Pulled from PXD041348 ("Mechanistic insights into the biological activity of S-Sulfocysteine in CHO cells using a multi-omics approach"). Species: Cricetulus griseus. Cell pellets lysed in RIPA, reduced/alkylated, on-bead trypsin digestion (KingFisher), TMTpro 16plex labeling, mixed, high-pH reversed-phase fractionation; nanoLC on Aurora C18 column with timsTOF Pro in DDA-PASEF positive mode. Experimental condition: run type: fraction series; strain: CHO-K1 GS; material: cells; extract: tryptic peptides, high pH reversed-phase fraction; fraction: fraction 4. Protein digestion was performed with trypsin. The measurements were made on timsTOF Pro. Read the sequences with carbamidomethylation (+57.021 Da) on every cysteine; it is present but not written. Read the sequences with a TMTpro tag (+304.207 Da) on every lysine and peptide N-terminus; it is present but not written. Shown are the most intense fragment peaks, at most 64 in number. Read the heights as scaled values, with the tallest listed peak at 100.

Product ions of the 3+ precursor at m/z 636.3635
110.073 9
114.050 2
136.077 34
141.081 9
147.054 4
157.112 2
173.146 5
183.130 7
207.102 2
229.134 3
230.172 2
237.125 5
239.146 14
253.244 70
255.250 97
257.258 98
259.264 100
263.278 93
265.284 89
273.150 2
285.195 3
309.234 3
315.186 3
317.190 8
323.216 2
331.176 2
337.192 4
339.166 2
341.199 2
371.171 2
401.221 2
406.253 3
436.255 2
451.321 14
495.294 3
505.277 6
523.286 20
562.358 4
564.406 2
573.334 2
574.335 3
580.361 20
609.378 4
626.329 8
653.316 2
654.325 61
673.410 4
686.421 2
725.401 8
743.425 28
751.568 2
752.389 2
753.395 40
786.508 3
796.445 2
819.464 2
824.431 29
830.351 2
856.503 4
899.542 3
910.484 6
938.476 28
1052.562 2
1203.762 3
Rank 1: MSMVANLLYEK, 0.90
Molecular formula: C73[13C]14H145N15[15N]4O23S2
Calculated mass: 1906.0553 Da
Precursor error: +7.0 ppm
Share of listed intensity explained: 31%
Measured neutral mass: 1906.069 Da
Specificity: one end was not made by the enzyme
Marked peaks:
mz,ion
654.33,b(3)
753.40,b(4)
136.08,immonium Y
824.43,b(5)
743.43,y(3)
938.48,b(6)
580.36,y(2)
523.29,b(2)
451.32,y(1)
626.33,a(3)
725.40,a(4)
910.48,a(6)
505.28,b(2)-H2O
856.50,y(4)
495.29,a(2)
436.26,b(1)